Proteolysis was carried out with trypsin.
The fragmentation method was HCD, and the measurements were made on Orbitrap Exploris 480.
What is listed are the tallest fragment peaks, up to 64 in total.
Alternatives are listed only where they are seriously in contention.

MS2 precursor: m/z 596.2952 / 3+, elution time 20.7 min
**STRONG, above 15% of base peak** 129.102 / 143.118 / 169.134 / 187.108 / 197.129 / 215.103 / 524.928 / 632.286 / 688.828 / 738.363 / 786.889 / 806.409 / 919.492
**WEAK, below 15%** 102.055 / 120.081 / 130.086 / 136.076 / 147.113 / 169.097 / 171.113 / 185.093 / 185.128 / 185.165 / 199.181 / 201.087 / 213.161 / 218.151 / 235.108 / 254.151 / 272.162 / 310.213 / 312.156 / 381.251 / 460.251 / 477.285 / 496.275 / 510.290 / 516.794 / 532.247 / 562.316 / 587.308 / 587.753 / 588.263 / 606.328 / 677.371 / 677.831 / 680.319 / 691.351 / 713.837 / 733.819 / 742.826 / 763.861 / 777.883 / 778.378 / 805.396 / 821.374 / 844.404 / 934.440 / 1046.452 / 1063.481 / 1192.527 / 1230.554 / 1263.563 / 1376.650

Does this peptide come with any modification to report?
The answer is no.

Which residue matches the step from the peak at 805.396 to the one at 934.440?
Subtraction gives 129.044, which matches the residue mass of glutamate (E) (129.043).

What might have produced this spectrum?
VDPVLAEEENERMQK (0.99)

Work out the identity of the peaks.
688.828 y11^2+; 524.928 y13^3+; 786.889 y13^2+; 632.286 y10^2+; 169.134 internal-PV-28; 197.129 internal-PV; 738.363 y12^2+; 215.103 b2; 187.108 a2; 129.102 y1-18; 1263.563 y10; 1063.481 y8; 1192.527 y9; 147.113 y1; 312.156 b3; 310.213 internal-PVL; 934.440 y7; 805.396 y6; 1376.650 y11; 844.404 y14^2+; 532.247 y8^2+; 680.319 y11-17^2+; 130.086 y1-17; 381.251 internal-PVLA; 562.316 y4; 691.351 y5; 778.378 y13-17^2+; 185.128 internal-LA; 102.055 immonium E; 201.087 internal-AE; 1046.452 y8-17; 510.290 internal-PVLAE; 777.883 y13-18^2+; 185.165 internal-VL-28; 213.161 internal-VL